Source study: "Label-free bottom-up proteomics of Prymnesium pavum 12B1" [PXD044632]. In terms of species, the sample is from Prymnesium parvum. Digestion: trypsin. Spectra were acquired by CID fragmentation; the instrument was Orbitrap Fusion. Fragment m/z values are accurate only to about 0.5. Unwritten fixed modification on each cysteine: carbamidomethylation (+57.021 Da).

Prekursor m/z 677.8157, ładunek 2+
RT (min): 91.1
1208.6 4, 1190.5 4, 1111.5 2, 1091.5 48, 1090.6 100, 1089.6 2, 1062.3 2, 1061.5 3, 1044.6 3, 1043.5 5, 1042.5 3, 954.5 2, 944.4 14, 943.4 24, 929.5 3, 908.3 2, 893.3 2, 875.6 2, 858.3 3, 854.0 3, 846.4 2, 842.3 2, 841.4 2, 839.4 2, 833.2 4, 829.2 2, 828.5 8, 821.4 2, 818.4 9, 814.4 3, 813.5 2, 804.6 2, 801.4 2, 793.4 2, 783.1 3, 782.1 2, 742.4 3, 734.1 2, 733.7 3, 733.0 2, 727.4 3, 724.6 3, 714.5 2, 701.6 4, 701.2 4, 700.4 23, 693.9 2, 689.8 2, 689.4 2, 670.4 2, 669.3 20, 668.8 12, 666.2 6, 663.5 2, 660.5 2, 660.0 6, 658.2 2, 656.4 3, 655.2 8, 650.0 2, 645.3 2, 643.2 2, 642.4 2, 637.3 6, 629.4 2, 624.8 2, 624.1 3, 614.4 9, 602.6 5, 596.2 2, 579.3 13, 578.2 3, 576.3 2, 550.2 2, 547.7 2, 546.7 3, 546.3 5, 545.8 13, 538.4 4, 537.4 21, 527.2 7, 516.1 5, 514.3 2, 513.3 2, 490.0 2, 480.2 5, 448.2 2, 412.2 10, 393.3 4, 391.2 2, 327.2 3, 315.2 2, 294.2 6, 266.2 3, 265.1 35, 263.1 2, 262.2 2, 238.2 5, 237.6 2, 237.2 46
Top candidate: TYFDQYGSVFK
Estimated confidence: 99%
PTMs: none; Molecular formula: C65H87N13O19; Calculated monoisotopic mass: 1353.6241 Da; Precursor error: -5.4 ppm; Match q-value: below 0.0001; Protein match: Uncharacterized protein (AB1Y20_012278, A0AB34IP03); Position in protein: 162-172; Taxon: Prymnesium parvum; Precursor neutral mass: 1353.617 Da
Fragment assignments: a2 = 237.2 | b2 = 265.1 | y2 = 294.2 | y3 = 393.3 | b3 = 412.2 | y4 = 480.2 | b4 = 527.2 | y5 = 537.4 | y5 iso1 = 538.4 | y9++ = 545.8 | b5-H2O = 637.3 | b5 = 655.2 | b5 iso1 = 656.4 | precursor-H2O++ = 668.8 | y6 = 700.4 | y6 iso1 = 701.2 | b6-NH3 = 801.4 | b6 = 818.4 | y7 = 828.5 | b7-NH3 = 858.3 | y8 = 943.4 | b9-H2O = 1043.5 | b9 = 1061.5 | b9 iso1 = 1062.3 | y9 = 1090.6 | y9 iso1 = 1091.5 | b10-H2O = 1190.5 | b10 = 1208.6